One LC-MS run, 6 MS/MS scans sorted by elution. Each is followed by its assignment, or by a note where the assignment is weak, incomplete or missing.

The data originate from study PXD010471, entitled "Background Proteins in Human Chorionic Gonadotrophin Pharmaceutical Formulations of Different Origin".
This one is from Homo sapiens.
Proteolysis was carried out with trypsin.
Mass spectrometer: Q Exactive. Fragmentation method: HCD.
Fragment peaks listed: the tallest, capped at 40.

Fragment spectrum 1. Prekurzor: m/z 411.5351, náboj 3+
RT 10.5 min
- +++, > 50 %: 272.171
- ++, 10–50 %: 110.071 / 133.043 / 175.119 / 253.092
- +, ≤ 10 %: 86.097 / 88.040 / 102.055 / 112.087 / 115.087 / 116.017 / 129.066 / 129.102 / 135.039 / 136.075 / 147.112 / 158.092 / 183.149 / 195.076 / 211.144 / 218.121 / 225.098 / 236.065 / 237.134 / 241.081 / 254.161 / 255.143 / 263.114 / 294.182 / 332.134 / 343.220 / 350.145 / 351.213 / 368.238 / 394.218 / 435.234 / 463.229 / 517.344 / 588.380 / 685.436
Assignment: EEEC[+57.0215]PATLRK
How sure: 0.80
Interpreted peaks:
m/z 86.097: imm. L/I
m/z 102.055: a1+
m/z 112.087: imm. R-NH3
m/z 129.102: y1-H2O+
m/z 133.043: imm. C(cam)
m/z 147.112: y1+
m/z 241.081: b2-H2O+
m/z 343.220: y6++
m/z 517.344: y4+
m/z 588.380: y5+
m/z 685.436: y6+

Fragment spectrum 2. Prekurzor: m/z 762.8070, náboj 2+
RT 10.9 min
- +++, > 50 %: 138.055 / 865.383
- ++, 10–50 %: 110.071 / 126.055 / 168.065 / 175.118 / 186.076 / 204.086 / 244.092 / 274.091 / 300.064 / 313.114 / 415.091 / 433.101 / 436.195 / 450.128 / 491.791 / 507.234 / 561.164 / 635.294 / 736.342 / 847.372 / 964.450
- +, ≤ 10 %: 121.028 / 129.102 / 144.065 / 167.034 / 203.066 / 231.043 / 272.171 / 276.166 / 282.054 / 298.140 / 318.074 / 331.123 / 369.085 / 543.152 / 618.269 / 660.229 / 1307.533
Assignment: C[+39.9949]SSDQVETQAC[+57.0215]TR
How sure: 0.75
Interpreted peaks:
m/z 175.118: y1+
m/z 203.066: internal SD
m/z 231.043: b2+
m/z 244.092: internal DQ
m/z 276.166: y2+
m/z 300.064: b3-H2O+
m/z 313.114: internal SDQ-H2O
m/z 318.074: b3+
m/z 331.123: internal SDQ
m/z 415.091: b4-H2O+
m/z 433.101: b4+
m/z 436.195: y3+
m/z 507.234: y4+
m/z 543.152: b5-H2O+
m/z 561.164: b5+
m/z 618.269: y5-NH3+
m/z 635.294: y5+
m/z 660.229: b6+
m/z 736.342: y6+
m/z 847.372: y7-H2O+
m/z 865.383: y7+
m/z 964.450: y8+

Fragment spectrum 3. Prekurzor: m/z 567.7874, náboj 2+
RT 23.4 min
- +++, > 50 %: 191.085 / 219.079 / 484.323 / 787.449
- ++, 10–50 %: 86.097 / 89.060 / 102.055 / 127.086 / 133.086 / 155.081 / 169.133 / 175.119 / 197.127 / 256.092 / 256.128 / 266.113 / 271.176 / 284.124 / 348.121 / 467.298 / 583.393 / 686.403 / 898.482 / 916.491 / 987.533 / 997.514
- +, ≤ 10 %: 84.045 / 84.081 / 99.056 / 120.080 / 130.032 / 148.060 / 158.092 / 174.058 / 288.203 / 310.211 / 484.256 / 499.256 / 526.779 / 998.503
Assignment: M[+15.9949]AETCVPVLR
How sure: 0.99
Explained intensity: 79%
Bonds covered: 8 of 9
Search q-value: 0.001
Source protein: Uromodulin (UMOD, P07911)
Interpreted peaks:
m/z 84.045: imm. E-H2O
m/z 86.097: imm. L/I
m/z 102.055: imm. E
m/z 155.081: b2-CH4SO+
m/z 158.092: y1-NH3+
m/z 169.133: internal VP-CO
m/z 175.119: y1+
m/z 191.085: a2+
m/z 197.127: internal VP
m/z 219.079: b2+
m/z 271.176: y2-NH3+
m/z 284.124: b3-CH4SO+
m/z 288.203: y2+
m/z 310.211: internal PVL
m/z 348.121: b3+
m/z 467.298: y4-NH3+
m/z 484.323: y4+
m/z 583.393: y5+
m/z 686.403: y6+
m/z 787.449: y7+
m/z 898.482: y8-H2O+
m/z 916.491: y8+
m/z 987.533: y9+

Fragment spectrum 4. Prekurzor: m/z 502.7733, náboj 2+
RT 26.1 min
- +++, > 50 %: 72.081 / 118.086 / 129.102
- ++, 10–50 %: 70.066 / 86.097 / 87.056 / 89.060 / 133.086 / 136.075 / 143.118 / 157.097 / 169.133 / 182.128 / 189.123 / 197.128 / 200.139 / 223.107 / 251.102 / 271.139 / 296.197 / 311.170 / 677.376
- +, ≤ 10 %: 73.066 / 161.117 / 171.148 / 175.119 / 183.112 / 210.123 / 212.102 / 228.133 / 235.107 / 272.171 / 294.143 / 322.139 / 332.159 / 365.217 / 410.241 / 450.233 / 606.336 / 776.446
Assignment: GVNPVVSYAV
How sure: 0.45
Interpreted peaks:
m/z 70.066: imm. P
m/z 72.081: imm. V
m/z 87.056: imm. N
m/z 118.086: y1+
m/z 129.102: a2+
m/z 136.075: imm. Y
m/z 157.097: b2+
m/z 169.133: internal PV-CO
m/z 189.123: y2+
m/z 197.128: internal PV
m/z 212.102: internal NP
m/z 223.107: internal SY-CO
m/z 235.107: internal YA
m/z 251.102: internal SY
m/z 271.139: b3+
m/z 296.197: internal PVV
m/z 311.170: internal VNP
m/z 322.139: internal SYA
m/z 410.241: internal VNPV
m/z 450.233: b5-NH3+

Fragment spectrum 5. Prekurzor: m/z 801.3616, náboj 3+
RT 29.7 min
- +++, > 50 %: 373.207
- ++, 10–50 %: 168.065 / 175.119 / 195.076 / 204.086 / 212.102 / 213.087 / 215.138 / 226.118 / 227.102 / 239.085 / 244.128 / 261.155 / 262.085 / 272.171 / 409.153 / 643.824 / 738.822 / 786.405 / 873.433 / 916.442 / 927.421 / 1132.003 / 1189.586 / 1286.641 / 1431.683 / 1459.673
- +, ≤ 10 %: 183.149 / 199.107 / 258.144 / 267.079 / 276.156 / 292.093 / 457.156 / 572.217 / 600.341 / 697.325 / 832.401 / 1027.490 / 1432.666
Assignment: NPDEDPRGPWCYVSGEAGVPEK
How sure: 0.90
Explained intensity: 41%
Bonds covered: 7 of 21
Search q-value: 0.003
Source protein: Phosphoinositide-3-kinase-interacting protein 1 (PIK3IP1, Q96FE7)
Interpreted peaks:
m/z 195.076: b2-NH3+
m/z 212.102: b2+
m/z 226.118: internal VSG-H2O
m/z 244.128: internal VSG
m/z 258.144: y2-H2O+
m/z 276.156: y2+
m/z 373.207: y3+
m/z 457.156: internal PDED
m/z 600.341: y6+
m/z 697.325: internal PRGPWC
m/z 786.405: y8+
m/z 873.433: y9+
m/z 916.442: y17++

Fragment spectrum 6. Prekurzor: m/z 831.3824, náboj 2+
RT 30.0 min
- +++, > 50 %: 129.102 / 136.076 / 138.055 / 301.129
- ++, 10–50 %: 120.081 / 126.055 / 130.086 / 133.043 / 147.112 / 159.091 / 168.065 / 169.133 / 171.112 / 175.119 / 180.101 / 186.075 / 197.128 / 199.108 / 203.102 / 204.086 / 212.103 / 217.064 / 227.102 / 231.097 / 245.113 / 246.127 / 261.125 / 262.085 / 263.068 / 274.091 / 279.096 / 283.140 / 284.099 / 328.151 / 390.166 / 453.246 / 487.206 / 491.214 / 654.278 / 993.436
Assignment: TPEYYPNAGLIM[+15.9949]NY
How sure: 0.60
Interpreted peaks:
m/z 136.076: imm. Y
m/z 171.112: a2+
m/z 199.108: b2+
m/z 279.096: y2-NH3+
m/z 328.151: b3+
m/z 491.214: b4+
m/z 654.278: b5+
m/z 993.436: b9+